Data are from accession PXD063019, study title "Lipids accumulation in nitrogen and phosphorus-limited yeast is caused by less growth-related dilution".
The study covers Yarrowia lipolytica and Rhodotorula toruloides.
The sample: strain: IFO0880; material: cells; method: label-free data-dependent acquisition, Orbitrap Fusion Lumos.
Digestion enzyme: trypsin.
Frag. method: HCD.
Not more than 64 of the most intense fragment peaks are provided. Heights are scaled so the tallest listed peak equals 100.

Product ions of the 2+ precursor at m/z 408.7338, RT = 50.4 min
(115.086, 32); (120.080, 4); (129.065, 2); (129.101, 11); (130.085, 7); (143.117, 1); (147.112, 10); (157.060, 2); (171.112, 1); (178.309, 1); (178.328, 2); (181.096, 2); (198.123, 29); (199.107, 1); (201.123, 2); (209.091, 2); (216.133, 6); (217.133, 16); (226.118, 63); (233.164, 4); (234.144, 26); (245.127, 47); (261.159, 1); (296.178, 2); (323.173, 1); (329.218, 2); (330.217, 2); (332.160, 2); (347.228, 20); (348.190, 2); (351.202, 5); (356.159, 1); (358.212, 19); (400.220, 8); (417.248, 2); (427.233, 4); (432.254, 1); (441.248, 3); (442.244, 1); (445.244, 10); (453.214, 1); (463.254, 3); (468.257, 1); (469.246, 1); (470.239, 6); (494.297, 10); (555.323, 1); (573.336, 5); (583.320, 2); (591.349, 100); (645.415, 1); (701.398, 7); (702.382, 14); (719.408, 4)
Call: PQPFISK
Conf.: 0.99
Elemental formula: C39H61N9O10 | Monoisotopic mass: 815.4541 Da | Cleavages seen: 6 of 6 | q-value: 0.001 | Precursor neutral mass: 815.453 Da | Peptide ends: one end was not made by the enzyme
Fragment matches:
(115.086, 32) (?); (120.080, 4) (imm. F); (129.065, 2) (?); (129.101, 11) (y1-H2O); (130.085, 7) (y1-NH3); (143.117, 1) (?); (147.112, 10) (y1); (157.060, 2) (?); (171.112, 1) (?); (178.309, 1) (?); (178.328, 2) (?); (181.096, 2) (?); (198.123, 29) (a2); (199.107, 1) (?); (201.123, 2) (int IS); (209.091, 2) (b2-NH3); (216.133, 6) (y2-H2O); (217.133, 16) (int PF-CO); (226.118, 63) (b2); (233.164, 4) (int FI-CO); (234.144, 26) (y2); (245.127, 47) (int PF); (261.159, 1) (int FI); (296.178, 2) (y5++); (323.173, 1) (b3); (329.218, 2) (y3-H2O); (330.217, 2) (?); (332.160, 2) (?); (347.228, 20) (y3); (348.190, 2) (int FIS); (351.202, 5) (y6-H2O++); (356.159, 1) (?); (358.212, 19) (int PFI); (400.220, 8) (parent-NH3++); (417.248, 2) (?); (427.233, 4) (?); (432.254, 1) (?); (441.248, 3) (?); (442.244, 1) (a4); (445.244, 10) (int PFIS); (453.214, 1) (b4-NH3); (463.254, 3) (?); (468.257, 1) (?); (469.246, 1) (?); (470.239, 6) (b4); (494.297, 10) (y4); (555.323, 1) (a5); (573.336, 5) (y5-H2O); (583.320, 2) (b5); (591.349, 100) (y5); (645.415, 1) (?); (701.398, 7) (y6-H2O); (702.382, 14) (y6-NH3); (719.408, 4) (y6)